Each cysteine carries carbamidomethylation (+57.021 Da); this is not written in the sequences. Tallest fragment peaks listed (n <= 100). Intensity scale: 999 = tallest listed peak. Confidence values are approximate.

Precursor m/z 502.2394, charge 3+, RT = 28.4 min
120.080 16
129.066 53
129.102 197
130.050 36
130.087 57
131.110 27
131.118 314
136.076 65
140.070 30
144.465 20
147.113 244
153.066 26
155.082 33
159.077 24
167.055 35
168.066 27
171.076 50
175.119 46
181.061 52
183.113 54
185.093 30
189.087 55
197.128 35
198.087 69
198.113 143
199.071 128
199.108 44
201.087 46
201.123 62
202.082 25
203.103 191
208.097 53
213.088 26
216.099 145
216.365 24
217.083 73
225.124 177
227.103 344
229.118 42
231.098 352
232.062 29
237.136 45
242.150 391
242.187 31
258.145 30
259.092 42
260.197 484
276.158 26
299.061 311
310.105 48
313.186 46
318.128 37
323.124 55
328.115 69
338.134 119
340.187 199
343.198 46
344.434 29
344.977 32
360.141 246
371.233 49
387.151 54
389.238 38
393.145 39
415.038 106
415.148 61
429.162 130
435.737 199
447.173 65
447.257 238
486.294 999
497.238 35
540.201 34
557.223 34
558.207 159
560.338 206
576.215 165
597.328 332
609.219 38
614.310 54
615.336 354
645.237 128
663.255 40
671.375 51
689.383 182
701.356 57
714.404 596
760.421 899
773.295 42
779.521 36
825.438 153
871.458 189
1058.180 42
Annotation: [(147.11, "y1 +K"), (260.20, "y2 +I"), (389.24, "y3 +E"), (486.29, "y4 +P"), (615.34, "y5 +E"), (714.40, "y6 +V"), (231.10, "b2 +TE"), (360.14, "b3 +E"), (447.17, "b4 +S"), (576.22, "b5 +E"), (129.10, "y1-18"), (130.09, "y1-17"), (242.19, "y2-18"), (371.23, "y3-18"), (597.33, "y5-18"), (825.44, "y7-17"), (213.09, "b2-18"), (429.16, "b4-18"), (558.21, "b5-18"), (645.24, "b6-18"), (773.30, "b7-18"), (203.10, "a2"), (189.09, "int. ES-28"), (198.09, "int. SQ-18"), (199.07, "int. ES-18"), (199.11, "int. EP-28"), (201.12, "int. VE-28"), (216.10, "int. SQ"), (217.08, "int. ES"), (227.10, "int. EP"), (229.12, "int. VE"), (259.09, "int. EE"), (340.19, "int. PEI")]
Hits:
1. TEESESQVEPEIK | confident
Mods: none | Monoisotopic mass: 1503.6940 Da | Error: +1.5 ppm | Share of listed intensity explained: 54% | Bonds covered: 10 of 12 | Organism: Homo sapiens | Precursor neutral mass: 1503.696 Da | Order not fixed by the main ion series: T1-E2, S6-Q7

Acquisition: Material from Homo sapiens was analysed. Enzyme: trypsin. Spectra were acquired by HCD fragmentation.